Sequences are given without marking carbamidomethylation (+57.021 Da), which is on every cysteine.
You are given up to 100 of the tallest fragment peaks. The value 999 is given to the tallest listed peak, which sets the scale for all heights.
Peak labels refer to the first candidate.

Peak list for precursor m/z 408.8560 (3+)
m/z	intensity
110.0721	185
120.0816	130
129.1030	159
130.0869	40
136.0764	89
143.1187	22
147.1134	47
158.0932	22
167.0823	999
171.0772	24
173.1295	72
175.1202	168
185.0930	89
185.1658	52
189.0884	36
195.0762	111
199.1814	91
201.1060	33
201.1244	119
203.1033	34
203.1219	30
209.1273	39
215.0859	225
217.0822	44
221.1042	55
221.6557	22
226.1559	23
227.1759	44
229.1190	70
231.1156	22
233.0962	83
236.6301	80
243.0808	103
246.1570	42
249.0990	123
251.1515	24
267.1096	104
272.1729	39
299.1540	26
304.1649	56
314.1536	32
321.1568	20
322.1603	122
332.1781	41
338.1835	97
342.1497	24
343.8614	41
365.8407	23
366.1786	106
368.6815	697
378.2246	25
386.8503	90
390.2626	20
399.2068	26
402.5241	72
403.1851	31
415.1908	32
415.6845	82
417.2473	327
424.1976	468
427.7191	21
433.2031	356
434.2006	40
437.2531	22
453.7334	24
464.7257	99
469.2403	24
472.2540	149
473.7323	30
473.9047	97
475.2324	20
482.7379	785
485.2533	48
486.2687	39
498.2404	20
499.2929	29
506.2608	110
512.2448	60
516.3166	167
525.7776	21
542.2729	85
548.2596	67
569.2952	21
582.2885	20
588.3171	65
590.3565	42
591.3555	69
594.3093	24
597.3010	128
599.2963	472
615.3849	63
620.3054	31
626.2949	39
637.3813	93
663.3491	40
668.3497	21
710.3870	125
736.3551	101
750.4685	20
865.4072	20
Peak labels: 482.7379 y8²⁺; 368.6815 y6²⁺; 599.2963 y5; 424.1976 y7-H2O²⁺; 433.2031 y7²⁺; 110.0721 H immonium; 175.1202 y1; 120.0816 F immonium; 249.0990 int EH-H2O; 322.1603 y8³⁺; 201.1244 int VE-CO; 366.1786 int VEH; 267.1096 int EH; 243.0808 b2-H2O; 736.3551 y6; 338.1835 y2; 136.0764 Y immonium; 542.2729 y4; 233.0962 a2; 229.1190 int VE; 548.2596 y9²⁺; 485.2533 y3; 473.7323 y8-H2O²⁺; 203.1219 int MV-CO; 342.1497 b6²⁺; 365.8407 y9³⁺; 158.0932 y1-NH3; 231.1156 int MV; 321.1568 y2-NH3; 865.4072 y7
Peptide: Q(deam)MVEHGGFYR
Est. probability: 99%
Other possibilities: none found
Error: +5.6 ppm; Share of listed intensity explained: 48%; Cleavages seen: 9 of 9; Protein match: Cytoplasmic dynein 1 heavy chain 1 (DYNC1H1, Q14204); Species: Homo sapiens; Measured neutral mass: 1223.546 Da

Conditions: Origin (species): Homo sapiens. Proteolysis: trypsin. Method used for fragmentation: HCD.